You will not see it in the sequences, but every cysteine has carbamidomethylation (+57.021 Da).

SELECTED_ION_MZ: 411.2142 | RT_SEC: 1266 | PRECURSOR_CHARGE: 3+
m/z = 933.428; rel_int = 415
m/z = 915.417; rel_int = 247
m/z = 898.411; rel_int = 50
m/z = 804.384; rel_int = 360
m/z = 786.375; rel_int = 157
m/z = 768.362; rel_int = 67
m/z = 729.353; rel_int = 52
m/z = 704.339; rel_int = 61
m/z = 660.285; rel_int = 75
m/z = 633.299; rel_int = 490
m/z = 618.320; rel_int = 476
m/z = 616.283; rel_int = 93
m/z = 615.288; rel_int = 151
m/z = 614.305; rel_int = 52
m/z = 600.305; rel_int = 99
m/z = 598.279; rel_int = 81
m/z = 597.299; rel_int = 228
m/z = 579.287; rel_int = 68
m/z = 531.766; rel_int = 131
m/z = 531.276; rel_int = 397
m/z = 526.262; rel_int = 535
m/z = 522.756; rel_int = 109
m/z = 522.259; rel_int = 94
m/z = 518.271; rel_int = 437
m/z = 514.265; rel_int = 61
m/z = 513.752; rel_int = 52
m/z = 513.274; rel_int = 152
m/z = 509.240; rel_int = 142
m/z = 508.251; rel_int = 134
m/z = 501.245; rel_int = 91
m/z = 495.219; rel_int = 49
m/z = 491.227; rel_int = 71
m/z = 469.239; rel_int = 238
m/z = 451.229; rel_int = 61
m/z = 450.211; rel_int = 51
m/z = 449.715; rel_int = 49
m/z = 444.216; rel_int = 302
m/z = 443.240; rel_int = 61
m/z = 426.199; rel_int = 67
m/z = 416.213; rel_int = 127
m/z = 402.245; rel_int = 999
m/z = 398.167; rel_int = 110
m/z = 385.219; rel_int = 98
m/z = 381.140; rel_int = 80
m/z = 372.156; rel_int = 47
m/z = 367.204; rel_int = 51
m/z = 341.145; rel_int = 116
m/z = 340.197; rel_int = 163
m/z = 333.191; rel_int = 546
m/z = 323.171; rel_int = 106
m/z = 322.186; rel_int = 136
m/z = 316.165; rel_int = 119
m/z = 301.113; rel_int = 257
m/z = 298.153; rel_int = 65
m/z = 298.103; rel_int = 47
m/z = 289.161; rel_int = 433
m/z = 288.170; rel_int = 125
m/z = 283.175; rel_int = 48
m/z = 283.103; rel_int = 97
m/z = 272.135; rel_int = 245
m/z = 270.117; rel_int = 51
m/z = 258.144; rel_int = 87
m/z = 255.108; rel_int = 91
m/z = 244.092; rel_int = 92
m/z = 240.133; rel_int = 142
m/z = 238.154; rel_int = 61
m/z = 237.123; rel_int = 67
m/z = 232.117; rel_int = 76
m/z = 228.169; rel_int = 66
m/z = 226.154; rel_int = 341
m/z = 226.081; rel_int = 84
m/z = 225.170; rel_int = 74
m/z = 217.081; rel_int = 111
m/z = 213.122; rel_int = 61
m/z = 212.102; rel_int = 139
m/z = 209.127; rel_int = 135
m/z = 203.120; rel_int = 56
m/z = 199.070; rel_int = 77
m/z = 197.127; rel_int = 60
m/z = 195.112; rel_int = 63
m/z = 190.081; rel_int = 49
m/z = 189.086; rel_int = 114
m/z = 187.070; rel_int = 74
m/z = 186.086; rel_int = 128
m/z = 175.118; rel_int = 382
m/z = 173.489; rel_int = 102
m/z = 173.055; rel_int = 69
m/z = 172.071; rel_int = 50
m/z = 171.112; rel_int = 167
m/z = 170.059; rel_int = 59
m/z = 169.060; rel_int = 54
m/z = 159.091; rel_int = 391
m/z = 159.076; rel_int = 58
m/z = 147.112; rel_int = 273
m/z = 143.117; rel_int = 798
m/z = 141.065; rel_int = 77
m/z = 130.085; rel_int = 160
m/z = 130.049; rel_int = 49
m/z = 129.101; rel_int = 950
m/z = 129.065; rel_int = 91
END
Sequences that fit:
* AVKEGESELNR - high, 99%
Modified residues: none
Chemical formula: C50H86N16O20
Precursor mass error: +0.3 ppm
Share of listed intensity explained: 33%
Cleavages seen: 7 of 10
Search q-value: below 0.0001
Protein match: Cytoskeleton-associated protein 4 (Ckap4, Q8BMK4)
Observed mass: 1230.621 Da
Residues whose order the peaks leave open: A1-V2, G5-E6, S7-E8
Peaks accounted for:
143.12  a2
171.11  b2
175.12  y1
272.14  y2-NH3
289.16  y2
385.22  y3-NH3
402.25  y3
513.27  y4-H2O
514.27  y4-NH3
522.26  y9-H2O(2+)
522.76  y9-NH3(2+)
600.31  y5-H2O
614.31  b6
618.32  y5
729.35  y6-H2O
786.38  y7-H2O
804.38  y7
915.42  y8-H2O
933.43  y8
Likely co-fragmented peptide: KPNEGADGQWK [z=3] - y1 147.11, b2 226.15, y2 333.19, b3 340.20, b4 469.24, y4 518.27, b5 526.26, b6 597.30, y5 633.30, y6 704.34

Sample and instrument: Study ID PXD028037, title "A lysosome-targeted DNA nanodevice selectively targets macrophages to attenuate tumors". Origin (species): Mus musculus. Digestion: trypsin. The instrument in this experiment was Orbitrap Fusion Lumos; ions were fragmented by HCD.